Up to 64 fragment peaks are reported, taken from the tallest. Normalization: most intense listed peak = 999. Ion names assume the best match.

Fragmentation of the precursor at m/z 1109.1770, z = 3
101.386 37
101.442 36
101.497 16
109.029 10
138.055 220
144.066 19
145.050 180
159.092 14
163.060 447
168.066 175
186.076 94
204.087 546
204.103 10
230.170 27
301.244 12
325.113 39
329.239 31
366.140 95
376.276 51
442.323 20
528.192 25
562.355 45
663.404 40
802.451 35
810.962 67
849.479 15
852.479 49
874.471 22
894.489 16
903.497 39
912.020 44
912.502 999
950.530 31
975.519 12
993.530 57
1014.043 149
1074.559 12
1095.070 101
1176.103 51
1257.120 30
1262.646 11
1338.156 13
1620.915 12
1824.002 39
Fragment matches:
y1 376.276
y2 562.355
y3 663.404
y4 849.479
y5 950.530
b1 329.239
b2 442.323
a1 301.244
ox HexNAc fragment 138.055
ox HexNAc fragment 144.066
ox HexNAc-2H2O 168.066
ox HexNAc-H2O 186.076
ox HexNAc 204.087
ox HexHexNAc 366.140
ox Hex2HexNAc 528.192
Y0^2 810.962
Y1^2 912.502
Y2^2 1014.043
Y3^2 1095.070
Y4^2 1176.103
Y5^2 1257.120
Y0 1620.915
Y1 1824.002
W immonium 159.092
cleaved tag 230.170
Rank 1: [TMT6plex]-VIN[Glycan:HexNAc2Hex8]DTWTWK[TMT6plex] via the M+2 peak
P(correct): 0.90
Modifications: a TMT 6/10/11-plex tag on the N-terminus, an N-glycan of composition HexNAc2Hex8 on N3 and a TMT 6/10/11-plex tag on K9
Elemental formula: C135[13C]8H225N17[15N]2O69
Theoretical neutral mass: 3322.4891 Da
Share of listed intensity explained: 73%
Organism: Rattus norvegicus
Measured neutral mass: 3324.509 Da (M+2 peak)
Order not fixed by the main ion series: N3-D4

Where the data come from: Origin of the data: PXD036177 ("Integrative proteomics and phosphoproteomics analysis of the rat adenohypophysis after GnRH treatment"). The sample under study is from Rattus norvegicus. Experimental condition: material: adenohypophysis; multiplexed conditions: negative control and GnRH (gonadorelin) treated. Proteins were subjected to digestion with trypsin. The instrument was Q Exactive HF, and the fragmentation method was HCD.